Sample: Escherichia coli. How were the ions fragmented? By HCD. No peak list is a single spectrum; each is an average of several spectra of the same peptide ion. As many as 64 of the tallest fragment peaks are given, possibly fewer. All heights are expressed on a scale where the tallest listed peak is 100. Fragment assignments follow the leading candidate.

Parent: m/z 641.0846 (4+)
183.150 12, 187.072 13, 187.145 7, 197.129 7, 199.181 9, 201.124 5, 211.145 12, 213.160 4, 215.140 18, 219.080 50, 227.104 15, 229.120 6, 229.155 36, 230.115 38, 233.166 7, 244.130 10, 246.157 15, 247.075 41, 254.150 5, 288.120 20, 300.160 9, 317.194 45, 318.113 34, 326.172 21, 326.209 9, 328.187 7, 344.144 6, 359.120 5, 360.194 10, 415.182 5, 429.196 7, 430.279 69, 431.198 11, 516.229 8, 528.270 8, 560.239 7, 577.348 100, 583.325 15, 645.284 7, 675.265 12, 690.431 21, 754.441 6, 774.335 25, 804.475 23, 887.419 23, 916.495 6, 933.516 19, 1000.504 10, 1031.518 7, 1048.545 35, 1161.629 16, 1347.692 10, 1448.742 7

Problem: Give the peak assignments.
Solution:
246.157 y2 +AR
317.194 y3 +A
430.279 y4 +L
577.348 y5 +F
690.431 y6 +L
804.475 y7 +N
933.516 y8 +E
1048.545 y9 +D
1161.629 y10 +L
1347.692 y12 +GE
1448.742 y13 +T
247.075 b2 +DM
318.113 b3 +A
431.198 b4 +L
560.239 b5 +E
675.265 b6 +D
774.335 b7 +V
887.419 b8 +L
1000.504 b9 +I
916.495 y8-NH3
1031.518 y9-NH3
219.080 a2
187.072 internal-GE
187.145 internal-IT-CO
197.129 internal-IT-H2O
201.124 internal-LD-CO
213.160 internal-VL
215.140 internal-IT
229.120 internal-LD
288.120 internal-TGE
300.160 internal-GEL
328.187 internal-DVL
344.144 internal-EDV
359.120 internal-DEN
415.182 internal-GELD
429.196 internal-ALED

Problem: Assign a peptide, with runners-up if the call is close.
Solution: DMALEDVLIITGELDENLFLAAR, 0.99

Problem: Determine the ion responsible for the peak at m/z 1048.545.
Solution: m/z 1048.545 is assigned as y9, that is, the last 9 residues (DENLFLAAR), charge 1+.

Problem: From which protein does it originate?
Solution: Large ribosomal subunit protein uL4 (rplD, P60723), residues 140 to 162.